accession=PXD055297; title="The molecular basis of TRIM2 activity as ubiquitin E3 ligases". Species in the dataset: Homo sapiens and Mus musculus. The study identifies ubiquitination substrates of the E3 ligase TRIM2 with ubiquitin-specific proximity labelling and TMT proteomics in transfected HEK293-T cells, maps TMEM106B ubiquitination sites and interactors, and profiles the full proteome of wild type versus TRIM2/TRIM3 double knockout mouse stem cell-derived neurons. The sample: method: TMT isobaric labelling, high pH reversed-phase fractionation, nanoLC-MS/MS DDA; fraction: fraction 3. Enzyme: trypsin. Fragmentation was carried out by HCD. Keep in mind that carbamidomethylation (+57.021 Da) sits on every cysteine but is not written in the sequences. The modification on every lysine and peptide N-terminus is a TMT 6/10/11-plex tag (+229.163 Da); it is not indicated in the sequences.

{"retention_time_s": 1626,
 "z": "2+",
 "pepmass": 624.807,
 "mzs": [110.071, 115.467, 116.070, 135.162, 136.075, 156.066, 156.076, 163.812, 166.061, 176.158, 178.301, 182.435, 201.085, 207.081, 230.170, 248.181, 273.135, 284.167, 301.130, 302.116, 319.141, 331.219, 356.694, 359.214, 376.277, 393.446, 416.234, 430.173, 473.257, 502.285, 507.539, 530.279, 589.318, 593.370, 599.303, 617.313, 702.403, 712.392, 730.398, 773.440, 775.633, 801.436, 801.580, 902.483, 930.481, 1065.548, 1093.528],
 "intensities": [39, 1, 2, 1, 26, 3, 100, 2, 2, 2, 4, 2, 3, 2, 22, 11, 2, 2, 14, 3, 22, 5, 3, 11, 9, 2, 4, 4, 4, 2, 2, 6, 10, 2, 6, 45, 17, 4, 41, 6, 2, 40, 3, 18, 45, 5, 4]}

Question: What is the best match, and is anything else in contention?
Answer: EGGGSLAEYH
ID confidence: firm
Competing matches: none close

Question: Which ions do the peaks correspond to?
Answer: y1 = 156.08, y2 = 319.14, b1 = 359.21, b2 = 416.23, b3 = 473.26, b4 = 530.28, b5 = 617.31, b6 = 730.40, b7 = 801.44, b8 = 930.48, b9 = 1093.53, y2-H2O = 301.13, y3-H2O = 430.17, b5-H2O = 599.30, b6-H2O = 712.39, a1 = 331.22, a4 = 502.29, a5 = 589.32, a6 = 702.40, a7 = 773.44, a8 = 902.48, a9 = 1065.55, immonium H = 110.07, immonium Y = 136.08, intact tag = 230.17

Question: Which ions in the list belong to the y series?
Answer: y1 and y2.

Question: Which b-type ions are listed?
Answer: b1, b2, b3, b4, b5, b6, b7, b8 and b9.

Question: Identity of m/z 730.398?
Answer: m/z 730.398, ion b6, the first 6 residues (EGGGSL), charge 1+.

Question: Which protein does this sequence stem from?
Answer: Apolipoprotein A-I (APOA1, P15497, Bos taurus), residues 206 to 215.